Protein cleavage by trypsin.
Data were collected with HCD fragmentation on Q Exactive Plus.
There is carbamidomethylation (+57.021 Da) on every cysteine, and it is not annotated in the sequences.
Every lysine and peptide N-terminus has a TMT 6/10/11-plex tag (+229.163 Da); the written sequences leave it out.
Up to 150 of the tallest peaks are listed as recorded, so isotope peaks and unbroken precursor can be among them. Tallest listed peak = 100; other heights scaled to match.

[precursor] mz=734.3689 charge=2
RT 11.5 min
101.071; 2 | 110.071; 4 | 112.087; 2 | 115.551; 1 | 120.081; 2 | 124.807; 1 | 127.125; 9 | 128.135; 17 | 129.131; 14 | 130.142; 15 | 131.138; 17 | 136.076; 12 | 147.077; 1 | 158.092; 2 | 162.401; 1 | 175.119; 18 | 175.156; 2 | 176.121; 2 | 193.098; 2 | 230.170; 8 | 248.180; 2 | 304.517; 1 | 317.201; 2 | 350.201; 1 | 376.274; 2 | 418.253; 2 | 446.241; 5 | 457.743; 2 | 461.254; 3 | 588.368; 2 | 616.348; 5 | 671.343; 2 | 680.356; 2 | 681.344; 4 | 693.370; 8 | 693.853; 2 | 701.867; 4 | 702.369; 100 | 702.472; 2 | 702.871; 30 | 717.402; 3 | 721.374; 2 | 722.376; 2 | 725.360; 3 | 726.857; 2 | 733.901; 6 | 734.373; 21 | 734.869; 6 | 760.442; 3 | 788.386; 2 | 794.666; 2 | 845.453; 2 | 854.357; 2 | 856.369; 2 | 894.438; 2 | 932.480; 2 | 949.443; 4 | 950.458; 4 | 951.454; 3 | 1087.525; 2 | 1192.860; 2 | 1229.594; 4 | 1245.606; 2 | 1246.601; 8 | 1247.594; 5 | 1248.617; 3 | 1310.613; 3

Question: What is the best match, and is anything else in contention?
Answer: SEGLTQSM[Oxidation]VDR
Estimated confidence: 0.99
Alternatives: none close

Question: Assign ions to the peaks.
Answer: [(101.07, "imm Q"), (112.09, "imm R-NH3"), (127.13, "reporter"), (128.14, "reporter"), (129.13, "reporter"), (130.14, "reporter"), (131.14, "reporter"), (158.09, "y1-NH3+"), (175.12, "y1+"), (176.12, "y1+ isotope"), (230.17, "tag ion"), (317.20, "b1+"), (418.25, "a2+"), (446.24, "b2+"), (616.35, "b4+"), (702.37, "precursor-CH4SO++"), (702.87, "precursor-CH4SO++ isotope"), (717.40, "b5+"), (725.36, "precursor-H2O++"), (788.39, "y7-CH4SO+"), (845.45, "b6+"), (932.48, "b7+")]

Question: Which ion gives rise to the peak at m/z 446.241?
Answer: The peak at m/z 446.241 comes from b2+, that is, the first 2 residues (SE), charge 1+.

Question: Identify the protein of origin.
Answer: KAT8 regulatory NSL complex subunit 3 (KANSL3, H9L0K6), residues 451 to 461.

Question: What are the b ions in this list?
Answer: b1, b2, b4, b5, b6 and b7.

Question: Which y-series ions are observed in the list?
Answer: y1.